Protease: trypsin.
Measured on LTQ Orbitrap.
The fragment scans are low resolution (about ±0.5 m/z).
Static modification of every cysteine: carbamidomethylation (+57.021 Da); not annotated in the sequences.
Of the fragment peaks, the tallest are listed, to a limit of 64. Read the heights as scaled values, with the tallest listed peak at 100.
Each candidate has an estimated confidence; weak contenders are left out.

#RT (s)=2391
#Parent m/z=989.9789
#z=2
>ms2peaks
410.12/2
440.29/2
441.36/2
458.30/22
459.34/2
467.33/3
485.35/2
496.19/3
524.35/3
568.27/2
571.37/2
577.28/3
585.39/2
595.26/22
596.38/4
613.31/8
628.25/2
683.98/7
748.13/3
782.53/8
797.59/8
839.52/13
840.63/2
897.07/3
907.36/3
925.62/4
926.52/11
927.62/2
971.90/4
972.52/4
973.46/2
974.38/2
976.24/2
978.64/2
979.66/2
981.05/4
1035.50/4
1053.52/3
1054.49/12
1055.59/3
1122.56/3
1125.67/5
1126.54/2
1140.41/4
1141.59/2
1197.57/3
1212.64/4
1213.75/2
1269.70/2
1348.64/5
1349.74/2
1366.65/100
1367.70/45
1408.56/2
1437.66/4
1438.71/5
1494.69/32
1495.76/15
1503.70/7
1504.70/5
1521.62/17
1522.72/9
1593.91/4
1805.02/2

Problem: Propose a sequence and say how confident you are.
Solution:
1. GEAGAVGAPGSAGASGPGGLPGER	0.99

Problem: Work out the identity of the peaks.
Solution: 440.29 (y4-H2O); 458.30 (y4); 459.34 (y4 iso1); 467.33 (b6-H2O); 485.35 (b6); 524.35 (b7-H2O); 571.37 (y5); 585.39 (a8); 595.26 (b8-H2O); 596.38 (b8-H2O iso1); 613.31 (b8); 628.25 (y6); 683.98 (y16++); 748.13 (y18++); 782.53 (y8); 797.59 (y19++); 839.52 (y9); 840.63 (y9 iso1); 897.07 (y22++); 907.36 (b12-H2O); 925.62 (b12); 926.52 (y10); 927.62 (y10 iso1); 979.66 (y11-H2O); 981.05 (p-H2O++); 1035.50 (b14-H2O); 1053.52 (b14); 1054.49 (y12); 1055.59 (y12 iso1); 1122.56 (b15-H2O); 1125.67 (y13); 1126.54 (y13 iso1); 1140.41 (b15); 1141.59 (b15 iso1); 1197.57 (b16); 1212.64 (y14); 1213.75 (y14 iso1); 1348.64 (y16-H2O); 1366.65 (y16); 1367.70 (y16 iso1); 1408.56 (b19); 1437.66 (y17); 1438.71 (y17 iso1); 1494.69 (y18); 1495.76 (y18 iso1); 1503.70 (b20-H2O); 1504.70 (b20-H2O iso1); 1521.62 (b20); 1522.72 (b20 iso1); 1593.91 (y19)